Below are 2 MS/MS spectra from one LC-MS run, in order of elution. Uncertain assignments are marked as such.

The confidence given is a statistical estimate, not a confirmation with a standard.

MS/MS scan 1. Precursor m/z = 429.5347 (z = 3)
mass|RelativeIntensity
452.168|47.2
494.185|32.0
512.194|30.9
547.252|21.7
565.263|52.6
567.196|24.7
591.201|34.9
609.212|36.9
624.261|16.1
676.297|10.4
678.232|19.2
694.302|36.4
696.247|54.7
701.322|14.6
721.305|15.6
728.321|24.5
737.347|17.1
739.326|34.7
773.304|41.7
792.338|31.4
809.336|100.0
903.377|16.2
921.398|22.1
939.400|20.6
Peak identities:
int(ALNE[Cation:Al]): 452.168
y4-H2O: 494.185
y4: 512.194
y5-NH3: 609.212
y6-H2O: 721.305
y6: 739.326
y7-H2O: 792.338
y8-H2O: 921.398
y8: 939.400
Top candidate: AYIEALNEDPK plus an aluminium ion in place of three protons (+23.958 Da), site not determined
Assignment confidence: 40%

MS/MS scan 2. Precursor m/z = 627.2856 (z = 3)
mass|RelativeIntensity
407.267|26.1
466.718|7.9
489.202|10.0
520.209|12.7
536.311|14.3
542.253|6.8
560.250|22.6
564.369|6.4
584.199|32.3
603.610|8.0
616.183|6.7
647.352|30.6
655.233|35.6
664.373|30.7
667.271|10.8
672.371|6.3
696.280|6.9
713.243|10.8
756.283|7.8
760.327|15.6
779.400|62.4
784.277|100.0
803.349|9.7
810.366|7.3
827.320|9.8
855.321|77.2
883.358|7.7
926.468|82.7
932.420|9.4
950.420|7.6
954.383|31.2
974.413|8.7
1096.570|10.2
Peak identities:
y3: 407.267
int(FDQE): 520.209
y4: 536.311
b5: 584.199
y15³⁺: 603.610
b6: 655.233
y5: 664.373
int(PD[Cation:Al]FEAE): 713.243
a7: 756.283
y6: 779.400
b7: 784.277
a8: 827.320
b8: 855.321
y7: 926.468
b9: 954.383
y9: 1096.570
Top candidate: APDFEAEAVFDQEFIK and an aluminium ion in place of three protons (+23.958 Da), position not fixed by the fragments
Assignment confidence: 90%

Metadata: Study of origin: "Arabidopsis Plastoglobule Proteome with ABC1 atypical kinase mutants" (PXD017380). Species of origin: Arabidopsis thaliana. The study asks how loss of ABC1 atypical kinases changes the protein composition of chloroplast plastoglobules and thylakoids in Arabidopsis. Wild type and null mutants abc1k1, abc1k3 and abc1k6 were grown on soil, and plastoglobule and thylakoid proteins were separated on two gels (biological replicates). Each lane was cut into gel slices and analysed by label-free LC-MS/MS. Sample details: strain: Col-0; time: 2.5 weeks growth; medium: soil, 16 hour photoperiod. Proteolytic enzyme: trypsin. Instrument | Q Exactive.